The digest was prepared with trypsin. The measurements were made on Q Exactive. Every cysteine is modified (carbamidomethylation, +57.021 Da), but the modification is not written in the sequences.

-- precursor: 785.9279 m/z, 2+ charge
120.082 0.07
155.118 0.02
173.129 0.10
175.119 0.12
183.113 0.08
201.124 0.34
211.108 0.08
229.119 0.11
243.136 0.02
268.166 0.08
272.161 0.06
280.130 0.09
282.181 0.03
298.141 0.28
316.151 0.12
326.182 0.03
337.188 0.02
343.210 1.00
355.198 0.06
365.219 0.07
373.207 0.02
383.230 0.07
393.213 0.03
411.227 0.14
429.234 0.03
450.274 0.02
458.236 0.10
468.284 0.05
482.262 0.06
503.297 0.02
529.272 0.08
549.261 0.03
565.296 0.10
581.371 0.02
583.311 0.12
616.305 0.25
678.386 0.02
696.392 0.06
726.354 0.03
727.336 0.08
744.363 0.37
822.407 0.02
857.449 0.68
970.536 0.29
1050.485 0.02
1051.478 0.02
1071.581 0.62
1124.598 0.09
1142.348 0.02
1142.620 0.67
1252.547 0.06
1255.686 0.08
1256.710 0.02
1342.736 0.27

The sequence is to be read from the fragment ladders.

The precursor has m/z 785.9279 and charge 2+, which gives a neutral mass of 1569.841 Da.

Stepping through the y ions from the C-terminus, beginning from water plus a proton (19.018):
y1 175.119: +156.101 = R
y3 343.210: +168.091 = possibly A + P
y4 458.236: +115.026 = D
y5 529.272: +71.036 = A
y6 616.305: +87.033 = S
y7 744.363: +128.058 = Q
y8 857.449: +113.086 = L/I
y9 970.536: +113.087 = L/I
y10 1071.581: +101.045 = T
y11 1142.620: +71.039 = A
y13 1342.736: +200.116 = possibly L/I + S, or T + V
From the last y ion to the whole peptide (MH+): 228.11 = possibly D + L/I, or E + V, or M + P

b series from the N-terminal end, starting value H+ (1.007):
b2 229.119: +228.112 = possibly D + L/I, or E + V, or M + P
b3 316.151: +87.032 = S
b4 429.234: +113.083 = L/I

Result: [gap 228.112]SLATLLQSAD[gap 168.091]R, incomplete where a mass is shown. L is written for L/I.

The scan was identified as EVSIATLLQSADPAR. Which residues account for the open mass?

Gap 228.112 -> EV (228.111)
Gap 168.091 -> PA (168.090)
The whole peptide comes to 1569.836 Da, against 1569.841 measured.

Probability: 0.99
Fragment ions: y1 (175.119), a2 (201.124), b2-H2O (211.108), b2 (229.119), internal SIA (272.161), b3-H2O (298.141), b3 (316.151), y3-NH3 (326.182), y3 (343.210), internal SIAT (373.207), b4-H2O (411.227), b4 (429.234), y4 (458.236), b5-H2O (482.262), y5 (529.272), b6-H2O (583.311), y6 (616.305), b7-H2O (696.392), y7-H2O (726.354), y7-NH3 (727.336), y7 (744.363), y8 (857.449), y9 (970.536), y10 (1071.581), y11-H2O (1124.598), y11 (1142.620), y13 (1342.736)